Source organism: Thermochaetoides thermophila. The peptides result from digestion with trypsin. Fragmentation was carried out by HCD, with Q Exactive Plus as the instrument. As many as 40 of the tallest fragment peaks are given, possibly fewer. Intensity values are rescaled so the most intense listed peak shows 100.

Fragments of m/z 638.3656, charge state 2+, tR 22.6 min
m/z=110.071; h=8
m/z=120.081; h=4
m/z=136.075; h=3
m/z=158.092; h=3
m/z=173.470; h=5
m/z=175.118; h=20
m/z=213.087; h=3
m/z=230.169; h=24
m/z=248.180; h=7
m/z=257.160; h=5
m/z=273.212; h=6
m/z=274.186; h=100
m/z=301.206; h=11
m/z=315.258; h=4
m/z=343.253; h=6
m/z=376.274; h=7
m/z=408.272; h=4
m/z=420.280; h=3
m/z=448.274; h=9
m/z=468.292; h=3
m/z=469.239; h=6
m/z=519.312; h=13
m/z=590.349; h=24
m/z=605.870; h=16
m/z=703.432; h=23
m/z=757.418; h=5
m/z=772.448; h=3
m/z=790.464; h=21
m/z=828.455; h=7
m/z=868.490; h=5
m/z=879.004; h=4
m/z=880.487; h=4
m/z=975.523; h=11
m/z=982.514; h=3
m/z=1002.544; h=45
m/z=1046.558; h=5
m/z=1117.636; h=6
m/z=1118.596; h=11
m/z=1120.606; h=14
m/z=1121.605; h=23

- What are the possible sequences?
  (tmt)-AFAALSPDVR, near certain

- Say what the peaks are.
  274.186	y2
1002.544	b8
230.169	tag ion
590.349	b4
703.432	b5
790.464	b6
175.118	y1
519.312	b3
301.206	b1
975.523	y9
448.274	b2
828.455	y8
469.239	y4-NH3
273.212	a1
757.418	y7
257.160	y2-NH3
120.081	imm F
420.280	a2
772.448	b6-H2O
158.092	y1-NH3
213.087	PD internal

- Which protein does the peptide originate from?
  Alpha-1,3/1,6-mannosyltransferase ALG2 (CTHT_0007110, G0RYL4, Chaetomium thermophilum), residues 195 to 204.

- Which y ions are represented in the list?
  y1, y2, y7, y8 and y9.

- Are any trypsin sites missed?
  Missed cleavages: none.

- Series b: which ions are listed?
  b1, b2, b3, b4, b5, b6 and b8.